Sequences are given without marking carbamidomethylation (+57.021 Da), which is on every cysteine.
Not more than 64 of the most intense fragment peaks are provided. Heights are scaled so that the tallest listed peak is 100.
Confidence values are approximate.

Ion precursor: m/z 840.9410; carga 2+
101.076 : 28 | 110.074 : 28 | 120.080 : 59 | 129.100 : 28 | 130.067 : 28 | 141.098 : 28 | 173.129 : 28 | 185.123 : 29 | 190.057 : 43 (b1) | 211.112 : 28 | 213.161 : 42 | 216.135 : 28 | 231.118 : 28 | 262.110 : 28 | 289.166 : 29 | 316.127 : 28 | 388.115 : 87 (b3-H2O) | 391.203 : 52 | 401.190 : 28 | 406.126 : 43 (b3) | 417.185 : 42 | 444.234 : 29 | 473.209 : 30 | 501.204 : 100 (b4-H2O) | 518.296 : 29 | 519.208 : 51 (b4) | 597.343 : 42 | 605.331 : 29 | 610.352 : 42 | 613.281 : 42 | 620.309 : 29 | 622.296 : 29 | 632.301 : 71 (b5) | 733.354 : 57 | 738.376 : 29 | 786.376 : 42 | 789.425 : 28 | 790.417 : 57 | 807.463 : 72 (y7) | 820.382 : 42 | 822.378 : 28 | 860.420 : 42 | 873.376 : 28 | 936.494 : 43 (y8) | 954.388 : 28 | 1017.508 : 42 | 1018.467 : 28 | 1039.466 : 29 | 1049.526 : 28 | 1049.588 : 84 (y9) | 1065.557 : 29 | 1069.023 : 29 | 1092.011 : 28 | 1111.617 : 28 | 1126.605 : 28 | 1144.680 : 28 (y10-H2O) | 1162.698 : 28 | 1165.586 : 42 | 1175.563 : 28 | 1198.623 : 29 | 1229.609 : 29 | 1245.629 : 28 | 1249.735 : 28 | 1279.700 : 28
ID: [+42.0106]-M[+15.9949]DTLILEPSLYTVK
Estimated probability: 0.90
Modifications: acetylation on the N-terminus and oxidation on M1; Monoisotopic mass: 1679.8692 Da; Precursor mass error: -1.0 ppm; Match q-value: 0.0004; Measured neutral mass: 1679.867 Da; Order taken from the database: D2-T3, P8-K14

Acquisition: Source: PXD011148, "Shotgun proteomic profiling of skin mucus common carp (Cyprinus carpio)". Organism: Cyprinus carpio. Conditions of this sample: material: skin mucus; treatment: non-exposed control; group: non-exposed control. The proteins underwent trypsin digestion. Spectra were acquired on TripleTOF 5600.